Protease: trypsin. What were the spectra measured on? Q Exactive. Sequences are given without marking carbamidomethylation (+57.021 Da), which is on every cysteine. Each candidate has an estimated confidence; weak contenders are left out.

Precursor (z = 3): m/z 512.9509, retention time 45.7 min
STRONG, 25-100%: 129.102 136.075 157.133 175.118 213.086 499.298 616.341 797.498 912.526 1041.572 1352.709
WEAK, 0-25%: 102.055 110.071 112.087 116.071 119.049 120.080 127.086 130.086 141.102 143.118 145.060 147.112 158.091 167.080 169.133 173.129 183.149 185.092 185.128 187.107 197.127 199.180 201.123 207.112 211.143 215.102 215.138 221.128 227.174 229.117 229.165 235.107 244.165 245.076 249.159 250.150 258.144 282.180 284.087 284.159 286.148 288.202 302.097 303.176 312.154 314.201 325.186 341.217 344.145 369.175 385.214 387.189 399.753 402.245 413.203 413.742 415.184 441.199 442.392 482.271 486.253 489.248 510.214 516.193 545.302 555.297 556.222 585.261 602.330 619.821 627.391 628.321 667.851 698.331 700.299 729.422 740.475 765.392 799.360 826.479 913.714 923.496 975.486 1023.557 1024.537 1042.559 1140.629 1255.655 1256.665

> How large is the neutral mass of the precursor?
1535.831 Da, the result of (m/z minus 1.00728) times 3.

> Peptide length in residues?
It contains 14 residues.

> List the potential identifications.
AIPDVEDGLKPVQR
Match probability: 99%

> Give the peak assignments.
102.055: Imm-E, 112.087: Imm-R-NH3, 157.133: a2+, 158.091: y1-NH3+, 169.133: internal PV-CO, 175.118: y1+, 183.149: internal IP-CO, 185.092: internal PD-CO, 185.128: b2+, 187.107: internal DV-CO, 197.127: internal PV, 211.143: internal IP, 213.086: internal PD, 215.102: internal DV, 229.117: internal VE, 245.076: internal ED, 250.150: y4++, 282.180: b3+, 284.087: internal EDG-H2O, 286.148: y2-NH3+, 302.097: internal EDG, 303.176: y2+, 312.154: internal PDV, 314.201: y5++, 325.186: internal PVQ, 344.145: internal DVE, 385.214: y3-NH3+, 402.245: y3+, 415.184: internal EDGL, 441.199: internal PDVE, 482.271: y4-NH3+, 499.298: y4+, 556.222: internal PDVED, 619.821: y11-NH3++, 627.391: y5+, 667.851: y12-H2O++, 740.475: y6+, 797.498: y7+, 912.526: y8+, 1023.557: y9-H2O+, 1024.537: y9-NH3+, 1041.572: y9+, 1140.629: y10+, 1255.655: y11+, 1352.709: y12+
Likely also present: LSPLAQELR (2+, m/z 513.80): 201.123: b2+, 288.202: y2+, 545.302: y4+, 616.341: y5+, 729.422: y6+, 826.479: y7+